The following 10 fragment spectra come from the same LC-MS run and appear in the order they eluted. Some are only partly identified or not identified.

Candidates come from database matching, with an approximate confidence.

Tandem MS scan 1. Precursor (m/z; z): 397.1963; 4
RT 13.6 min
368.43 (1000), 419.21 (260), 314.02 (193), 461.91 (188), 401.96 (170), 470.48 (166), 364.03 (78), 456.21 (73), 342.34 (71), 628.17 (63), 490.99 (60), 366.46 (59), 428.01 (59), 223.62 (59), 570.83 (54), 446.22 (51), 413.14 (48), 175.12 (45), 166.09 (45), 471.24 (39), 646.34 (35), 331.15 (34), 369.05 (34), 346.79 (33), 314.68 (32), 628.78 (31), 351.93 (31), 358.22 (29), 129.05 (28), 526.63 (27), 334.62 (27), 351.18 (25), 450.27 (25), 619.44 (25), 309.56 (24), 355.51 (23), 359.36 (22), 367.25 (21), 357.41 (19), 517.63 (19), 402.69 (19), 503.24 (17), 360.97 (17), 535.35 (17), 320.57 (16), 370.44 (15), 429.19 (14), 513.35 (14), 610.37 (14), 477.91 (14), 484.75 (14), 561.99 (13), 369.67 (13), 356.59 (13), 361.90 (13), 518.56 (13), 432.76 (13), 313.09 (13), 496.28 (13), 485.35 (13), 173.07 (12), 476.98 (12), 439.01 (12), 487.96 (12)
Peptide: DSKDSLHANTAN[Deamidated]RR (prob. 95%)
Modifications: deamidation on N12; Theoretical neutral mass: 1584.7604 Da; Measured neutral mass: 1584.756 Da
Fragment annotation: y7^2 401.96, y8-H2O^2 or y12^3 461.91, b6 646.34

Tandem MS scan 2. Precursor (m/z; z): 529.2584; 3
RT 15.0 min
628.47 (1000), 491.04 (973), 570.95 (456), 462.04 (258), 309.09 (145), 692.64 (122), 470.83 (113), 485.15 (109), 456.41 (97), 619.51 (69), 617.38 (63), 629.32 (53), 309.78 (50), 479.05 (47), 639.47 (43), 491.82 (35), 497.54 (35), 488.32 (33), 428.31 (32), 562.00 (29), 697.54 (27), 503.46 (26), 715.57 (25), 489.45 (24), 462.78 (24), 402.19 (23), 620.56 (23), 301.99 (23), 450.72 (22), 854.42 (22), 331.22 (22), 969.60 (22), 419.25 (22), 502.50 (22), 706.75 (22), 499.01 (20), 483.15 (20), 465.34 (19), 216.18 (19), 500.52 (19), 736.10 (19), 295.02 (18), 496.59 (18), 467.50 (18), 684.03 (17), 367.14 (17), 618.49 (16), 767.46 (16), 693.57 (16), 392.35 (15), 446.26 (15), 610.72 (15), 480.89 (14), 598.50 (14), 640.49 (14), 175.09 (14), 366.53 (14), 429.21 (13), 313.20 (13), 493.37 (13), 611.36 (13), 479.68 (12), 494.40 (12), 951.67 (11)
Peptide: DSKDSLHAN[Deamidated]TANRR (prob. 95%)
Modifications: deamidation on N9; Theoretical neutral mass: 1584.7604 Da; Measured neutral mass: 1584.753 Da
Fragment annotation: y5^2 309.09, y7^2 402.19, y12^3 or y8-H2O^2 462.04, y8^2 470.83, b9^2 or y13-H2O^3 485.15, y13^3 491.04, y10^2 570.95, y5 617.38, y5 iso1 618.49, y11^2 or b12^2 628.47, y12^2 692.64, b8 854.42, b9 969.60

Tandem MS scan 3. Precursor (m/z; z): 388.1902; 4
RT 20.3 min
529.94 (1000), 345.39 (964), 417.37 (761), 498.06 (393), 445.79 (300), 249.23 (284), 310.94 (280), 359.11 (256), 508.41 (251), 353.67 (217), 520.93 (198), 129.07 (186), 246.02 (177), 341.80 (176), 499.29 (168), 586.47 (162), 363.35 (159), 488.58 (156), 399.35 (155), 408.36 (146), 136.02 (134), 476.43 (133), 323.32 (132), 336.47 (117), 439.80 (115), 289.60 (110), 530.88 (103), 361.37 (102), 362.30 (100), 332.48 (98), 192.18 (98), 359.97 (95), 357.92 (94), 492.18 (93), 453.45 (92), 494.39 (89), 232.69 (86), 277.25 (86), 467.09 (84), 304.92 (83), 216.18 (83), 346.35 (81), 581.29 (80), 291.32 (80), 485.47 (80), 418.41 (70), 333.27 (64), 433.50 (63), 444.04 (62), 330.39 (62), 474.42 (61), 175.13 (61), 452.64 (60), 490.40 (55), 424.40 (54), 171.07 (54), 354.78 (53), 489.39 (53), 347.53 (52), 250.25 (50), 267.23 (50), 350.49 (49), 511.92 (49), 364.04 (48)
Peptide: SKYLAT[Dehydrated]ASTM[Oxidation]DHAR (prob. 60%); SKYLATAST[Dehydrated]M[Oxidation]DHAR (prob. 15%); SKYLATAS[Dehydrated]TM[Oxidation]DHAR (prob. 10%); another sequence or form (prob. 15%)
Localization is not certain.
Measured neutral mass: 1548.732 Da
Fragment annotation for the first candidate: immonium Y 136.02, y1 175.13, b2 216.18, y2 246.02, b7^2 359.11, y7^2 417.37, b4 492.18, y9^2 494.39, y4 498.06, y10^2 529.94, y11^2 586.47

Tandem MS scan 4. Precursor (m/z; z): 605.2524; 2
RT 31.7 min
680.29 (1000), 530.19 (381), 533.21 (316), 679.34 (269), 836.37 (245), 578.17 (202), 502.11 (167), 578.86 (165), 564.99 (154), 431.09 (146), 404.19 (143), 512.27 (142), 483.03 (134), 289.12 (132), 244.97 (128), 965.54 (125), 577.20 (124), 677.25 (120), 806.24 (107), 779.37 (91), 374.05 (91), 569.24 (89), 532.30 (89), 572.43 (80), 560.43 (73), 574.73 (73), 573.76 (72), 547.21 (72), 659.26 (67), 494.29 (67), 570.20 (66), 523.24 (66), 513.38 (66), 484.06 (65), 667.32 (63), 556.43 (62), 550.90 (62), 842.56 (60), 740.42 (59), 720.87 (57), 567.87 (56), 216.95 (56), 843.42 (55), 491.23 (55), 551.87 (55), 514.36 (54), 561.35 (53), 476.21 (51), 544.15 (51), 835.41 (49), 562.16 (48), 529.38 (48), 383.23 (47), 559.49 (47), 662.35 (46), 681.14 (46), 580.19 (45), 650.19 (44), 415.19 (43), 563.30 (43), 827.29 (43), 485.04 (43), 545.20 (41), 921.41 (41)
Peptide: DEEGVFEN[Deamidated]NR (prob. 95%)
Modifications: deamidation on N8; Theoretical neutral mass: 1208.4946 Da; Measured neutral mass: 1208.490 Da
Fragment annotation: b2 244.97, y2 289.12, b3 374.05, y3 404.19, b4 431.09, b5-H2O 512.27, b5-H2O iso1 513.38, b5 530.19, y4 533.21, b6-H2O 659.26, y5-H2O 662.35, b6 677.25, y5 680.29, y5 iso1 681.14, y6 779.37, b7 806.24, y7 836.37, b8 921.41, y8 965.54

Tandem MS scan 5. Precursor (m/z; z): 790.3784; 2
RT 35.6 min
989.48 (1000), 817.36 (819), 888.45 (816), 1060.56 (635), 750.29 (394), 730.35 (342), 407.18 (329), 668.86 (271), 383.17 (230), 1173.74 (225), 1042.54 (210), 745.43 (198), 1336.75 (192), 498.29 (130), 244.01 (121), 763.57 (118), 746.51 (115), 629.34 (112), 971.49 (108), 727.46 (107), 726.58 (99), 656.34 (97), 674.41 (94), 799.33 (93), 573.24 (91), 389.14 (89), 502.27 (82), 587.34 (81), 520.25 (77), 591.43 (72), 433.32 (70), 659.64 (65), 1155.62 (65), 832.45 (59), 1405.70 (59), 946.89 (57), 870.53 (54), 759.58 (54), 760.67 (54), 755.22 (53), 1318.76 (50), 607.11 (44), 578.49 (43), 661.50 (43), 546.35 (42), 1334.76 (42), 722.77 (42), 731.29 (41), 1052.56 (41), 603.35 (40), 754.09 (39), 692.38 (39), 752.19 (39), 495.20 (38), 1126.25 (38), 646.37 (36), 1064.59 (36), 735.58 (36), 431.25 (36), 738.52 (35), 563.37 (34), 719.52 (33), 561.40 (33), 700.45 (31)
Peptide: SK[Formyl]YLATASTMDHAR (prob. 70%); S[Formyl]KYLATASTMDHAR (prob. 10%); [Formyl]-SKYLATASTMDHAR (prob. 5%)
Localization is not certain.
Measured neutral mass: 1578.742 Da
Fragment annotation for the first candidate: b2 244.01, y3 383.17, b3-H2O 389.14, b3 407.18, y9^2 495.20, y4 498.29, b4-H2O 502.27, b4 520.25, a5 563.37, b5-H2O 573.24, y11^2 587.34, b5 591.43, y5 629.34, y12^2 668.86, b6-H2O 674.41, b6 692.38, y6 730.35, y6 iso1 731.29, b7-H2O 745.43, b7-H2O iso1 746.51, b7 763.57, y7-H2O 799.33, y7 817.36, b8-H2O 832.45, y8-H2O 870.53, y8 888.45, y9-H2O 971.49, y9 989.48, y10-H2O 1042.54, y10 1060.56, b10-H2O 1064.59, y11-H2O 1155.62, y11 1173.74, y12-H2O 1318.76, b12 1334.76, y12 1336.75, b13 1405.70

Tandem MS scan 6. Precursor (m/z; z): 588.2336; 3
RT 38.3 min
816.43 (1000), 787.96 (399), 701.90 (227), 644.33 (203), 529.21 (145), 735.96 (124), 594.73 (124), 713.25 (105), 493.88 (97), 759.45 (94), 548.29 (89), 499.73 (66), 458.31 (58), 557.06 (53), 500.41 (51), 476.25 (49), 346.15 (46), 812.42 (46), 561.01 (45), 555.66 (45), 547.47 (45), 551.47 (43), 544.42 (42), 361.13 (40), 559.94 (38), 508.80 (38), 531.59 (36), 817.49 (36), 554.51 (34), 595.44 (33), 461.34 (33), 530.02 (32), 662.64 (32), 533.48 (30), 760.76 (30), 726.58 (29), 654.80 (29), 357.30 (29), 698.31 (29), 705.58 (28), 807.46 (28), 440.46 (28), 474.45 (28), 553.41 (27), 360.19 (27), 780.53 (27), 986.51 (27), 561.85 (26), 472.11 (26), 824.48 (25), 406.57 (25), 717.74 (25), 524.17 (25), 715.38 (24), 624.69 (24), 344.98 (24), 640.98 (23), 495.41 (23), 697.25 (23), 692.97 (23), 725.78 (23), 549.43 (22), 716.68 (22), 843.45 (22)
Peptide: MGGDDVMAC[Propionamide]VHDDNGR (prob. 90%)
Modifications: propionamide on C9; Theoretical neutral mass: 1761.6869 Da; Measured neutral mass: 1761.679 Da
Fragment annotation: y3 346.15, b4 361.13, y8^2 493.88, y9^2 529.21, y10^2 or b11^2 594.73, y11^2 644.33, y12^2 701.90, y6 713.25, y13^2 759.45, y14^2 787.96, y7 812.42, y15^2 816.43, y8 986.51

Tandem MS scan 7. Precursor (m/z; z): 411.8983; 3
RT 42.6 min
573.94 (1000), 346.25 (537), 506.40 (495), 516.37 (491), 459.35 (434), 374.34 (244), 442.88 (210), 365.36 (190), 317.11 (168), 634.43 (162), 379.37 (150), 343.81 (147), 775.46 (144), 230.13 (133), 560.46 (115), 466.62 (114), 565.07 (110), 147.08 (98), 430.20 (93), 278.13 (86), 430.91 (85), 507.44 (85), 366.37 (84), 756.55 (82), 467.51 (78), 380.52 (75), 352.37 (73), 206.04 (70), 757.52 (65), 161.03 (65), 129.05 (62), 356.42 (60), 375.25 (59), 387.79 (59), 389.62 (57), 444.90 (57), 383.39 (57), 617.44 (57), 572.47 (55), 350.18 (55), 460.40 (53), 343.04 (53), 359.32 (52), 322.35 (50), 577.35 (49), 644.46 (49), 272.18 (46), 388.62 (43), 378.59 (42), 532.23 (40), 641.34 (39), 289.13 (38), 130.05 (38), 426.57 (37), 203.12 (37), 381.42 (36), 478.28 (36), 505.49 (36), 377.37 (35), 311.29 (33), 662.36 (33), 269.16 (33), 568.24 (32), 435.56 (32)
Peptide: SN[Deamidated]FKPSLLAQK (prob. 99%)
Modifications: deamidation on N2; Theoretical neutral mass: 1232.6765 Da; Measured neutral mass: 1232.673 Da
Fragment annotation: y1 147.08, b2 203.12, y4^2 230.13, y3 346.25, b3 350.18, y8^2 442.88, b8^2 444.90, y4 459.35, y4 iso1 460.40, b4 478.28, y9^2 516.37, y10-H2O^2 565.07, y5 572.47, y10^2 573.94, b6 662.36, y7 756.55, b7 775.46

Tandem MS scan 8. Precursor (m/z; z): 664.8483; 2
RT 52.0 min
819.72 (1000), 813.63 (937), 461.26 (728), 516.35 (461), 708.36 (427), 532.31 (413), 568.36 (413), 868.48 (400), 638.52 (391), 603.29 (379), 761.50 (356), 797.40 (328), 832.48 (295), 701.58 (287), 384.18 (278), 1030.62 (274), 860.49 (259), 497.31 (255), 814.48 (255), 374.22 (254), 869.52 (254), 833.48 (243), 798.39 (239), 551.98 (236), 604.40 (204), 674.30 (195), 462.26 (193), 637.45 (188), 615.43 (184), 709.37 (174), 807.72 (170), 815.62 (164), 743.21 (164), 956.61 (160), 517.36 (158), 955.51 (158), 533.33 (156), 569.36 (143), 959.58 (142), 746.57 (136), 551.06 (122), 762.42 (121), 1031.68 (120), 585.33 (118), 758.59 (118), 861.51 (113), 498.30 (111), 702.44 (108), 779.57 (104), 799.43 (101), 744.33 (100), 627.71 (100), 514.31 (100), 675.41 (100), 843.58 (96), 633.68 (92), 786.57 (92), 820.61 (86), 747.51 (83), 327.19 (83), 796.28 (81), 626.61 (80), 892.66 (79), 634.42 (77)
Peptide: [Formyl]-LGAGGLASAAASAQR (prob. 90%)
Modifications: formylation on the N-terminus; Theoretical neutral mass: 1327.6844 Da; Measured neutral mass: 1327.682 Da
Fragment annotation: b4 327.19, y3 374.22, b5 384.18, y4 461.26, y4 iso1 462.26, b6 497.31, b6 iso1 498.30, y5-H2O 514.31, y5 532.31, y5 iso1 533.33, b7 568.36, b7 iso1 569.36, y6-H2O or y14-H2O^2 585.33, y6 603.29, b8-H2O 637.45, y7 674.30, y7 iso1 675.41, b9-H2O 708.36, b9-H2O iso1 709.37, y8 761.50, y8 iso1 762.42, b10 797.40, y9 832.48, b11 868.48, b11 iso1 869.52, b12 955.51

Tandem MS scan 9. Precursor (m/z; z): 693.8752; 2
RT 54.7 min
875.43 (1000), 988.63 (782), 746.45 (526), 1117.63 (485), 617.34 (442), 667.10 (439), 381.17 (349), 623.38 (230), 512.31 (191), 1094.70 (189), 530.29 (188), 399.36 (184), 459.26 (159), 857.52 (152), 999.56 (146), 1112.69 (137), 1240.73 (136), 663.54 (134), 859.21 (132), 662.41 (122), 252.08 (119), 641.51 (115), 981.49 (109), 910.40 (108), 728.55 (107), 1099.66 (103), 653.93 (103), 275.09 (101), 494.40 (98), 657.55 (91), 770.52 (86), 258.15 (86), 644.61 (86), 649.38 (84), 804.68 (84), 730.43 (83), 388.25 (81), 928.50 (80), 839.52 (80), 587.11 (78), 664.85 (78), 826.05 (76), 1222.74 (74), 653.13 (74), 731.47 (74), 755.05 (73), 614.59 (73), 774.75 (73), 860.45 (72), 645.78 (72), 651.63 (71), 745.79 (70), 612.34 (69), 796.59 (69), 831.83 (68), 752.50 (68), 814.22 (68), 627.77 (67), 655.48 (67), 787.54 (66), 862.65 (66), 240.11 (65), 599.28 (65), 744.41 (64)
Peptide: [Formyl]-LKELEESAAIQK (prob. 60%); LK[Formyl]ELEESAAIQK (prob. 30%)
Localization is not certain.
Measured neutral mass: 1385.736 Da
Fragment annotation for the first candidate: b2-H2O 252.08, y2-NH3 258.15, y2 275.09, b3-H2O 381.17, y3 388.25, b3 399.36, y4 459.26, b4-H2O 494.40, b4 512.31, y5 530.29, y6-H2O 599.28, y6 617.34, b5-H2O or y11^2 623.38, b5 641.51, y7-H2O 728.55, y7 746.45, b6-H2O 752.50, b6 770.52, b7-H2O 839.52, b7 857.52, y8 875.43, b8-H2O 910.40, b8 928.50, b9-H2O 981.49, y9 988.63, b9 999.56, b10-H2O 1094.70, y10-H2O 1099.66, b10 1112.69, y10 1117.63, b11-H2O 1222.74, b11 1240.73

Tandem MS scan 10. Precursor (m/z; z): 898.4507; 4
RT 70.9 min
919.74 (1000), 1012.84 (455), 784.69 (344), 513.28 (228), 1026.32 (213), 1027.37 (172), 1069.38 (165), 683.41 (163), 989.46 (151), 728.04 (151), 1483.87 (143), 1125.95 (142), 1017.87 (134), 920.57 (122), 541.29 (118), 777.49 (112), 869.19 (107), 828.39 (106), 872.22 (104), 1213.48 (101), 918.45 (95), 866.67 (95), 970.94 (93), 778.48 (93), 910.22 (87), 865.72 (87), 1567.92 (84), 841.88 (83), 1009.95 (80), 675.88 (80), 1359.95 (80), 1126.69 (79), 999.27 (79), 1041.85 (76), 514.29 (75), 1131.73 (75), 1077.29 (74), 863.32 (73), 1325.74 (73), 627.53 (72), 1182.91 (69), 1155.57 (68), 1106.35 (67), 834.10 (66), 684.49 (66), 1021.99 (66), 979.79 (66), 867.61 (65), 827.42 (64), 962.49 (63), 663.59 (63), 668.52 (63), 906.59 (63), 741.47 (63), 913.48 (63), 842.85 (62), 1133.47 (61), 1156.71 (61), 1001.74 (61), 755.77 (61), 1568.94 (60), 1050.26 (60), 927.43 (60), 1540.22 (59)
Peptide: TAGAQVVLTDQELQLWPSDLDKPSAS[Formyl]EGLPPGSR (prob. 30%); another sequence or form (prob. 70%)
Measured neutral mass: 3589.774 Da
Fragment annotation: y5 513.28, y5 iso1 514.29, b7 627.53, y7 683.41, y7 iso1 684.49, b14^2 728.04, b15^2 784.69, y16^2 827.42, y18^2 919.74, y9 927.43, y19^2 1012.84, y20^2 1069.38, b12 1213.48, b15 1567.92, b15 iso1 1568.94

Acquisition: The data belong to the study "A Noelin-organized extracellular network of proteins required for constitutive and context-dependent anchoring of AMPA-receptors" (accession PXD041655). Organisms in this study: Mus musculus and Rattus norvegicus. Cleaved with trypsin. These are CID spectra. MS2 resolution: low (0.5 m/z tolerance).